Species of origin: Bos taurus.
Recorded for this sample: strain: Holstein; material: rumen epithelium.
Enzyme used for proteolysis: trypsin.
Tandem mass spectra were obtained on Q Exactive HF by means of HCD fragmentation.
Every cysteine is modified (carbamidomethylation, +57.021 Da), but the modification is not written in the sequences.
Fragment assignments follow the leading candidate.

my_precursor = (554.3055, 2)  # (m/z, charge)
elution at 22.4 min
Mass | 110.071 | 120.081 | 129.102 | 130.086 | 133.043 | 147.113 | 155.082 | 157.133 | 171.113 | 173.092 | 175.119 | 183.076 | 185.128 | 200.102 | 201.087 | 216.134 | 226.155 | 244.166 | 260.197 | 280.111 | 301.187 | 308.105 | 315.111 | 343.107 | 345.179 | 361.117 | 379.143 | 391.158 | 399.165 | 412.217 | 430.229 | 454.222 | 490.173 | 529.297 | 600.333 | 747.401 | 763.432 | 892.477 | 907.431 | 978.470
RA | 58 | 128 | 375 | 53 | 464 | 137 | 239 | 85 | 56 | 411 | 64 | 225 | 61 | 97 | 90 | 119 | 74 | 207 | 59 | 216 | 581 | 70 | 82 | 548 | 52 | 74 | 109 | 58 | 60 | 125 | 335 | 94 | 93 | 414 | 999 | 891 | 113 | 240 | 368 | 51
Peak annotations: {"Imm-F": 120.081, "y1-18": 129.102, "y1-17": 130.086, "y1": 147.113, "b2": 216.134, "y2": 260.197, "b3": 345.179, "y6": 763.432, "y7": 892.477}
ID: SKEFDQIIK
Posterior probability: 0.90
Mods: none
Theoretical neutral mass: 1106.5972 Da
Precursor error: -0.7 ppm
Bond coverage: 4 of 8
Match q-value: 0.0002
From protein: Fumarate hydratase, mitochondrial (FH, Q148D3)
Protein positions: 222-230
Taxon: Bos taurus
Observed mass: 1106.596 Da
Stretches of unproven order: S1-K2, F4-I7
Likely interfering peptide: EACFAVEGPK/2 at m/z 554.26, with b2 201.087, y2 244.166, y3 301.187, b3 361.117, y4 430.229, y5 529.297, y6 600.333, y7 747.401, y8 907.431, y9 978.470